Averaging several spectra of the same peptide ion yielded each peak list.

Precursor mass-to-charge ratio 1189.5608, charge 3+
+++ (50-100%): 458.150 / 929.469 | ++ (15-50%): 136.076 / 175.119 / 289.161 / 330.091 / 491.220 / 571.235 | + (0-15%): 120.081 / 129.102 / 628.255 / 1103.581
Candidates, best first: {"C[Pyro-carbamidomethyl]WQLGDANPILFIHDVGAGGLSN[Deamidated]AM[Oxidation]PELVSDGGR": 0.30, "C[Pyro-carbamidomethyl]WQLGDAN[Deamidated]PILFIHDVGAGGLSNAM[Oxidation]PELVSDGGR": 0.30}
Same sequence; the site is what is uncertain.
Peak annotations (first sequence): immonium F (120.08), y1 (175.12), y3 (289.16), b2 (330.09), b3 (458.15), y5 (491.22), b4 (571.24), b5 (628.26), y9 (929.47)

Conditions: Biological source: Escherichia coli. Fragmentation mode: HCD.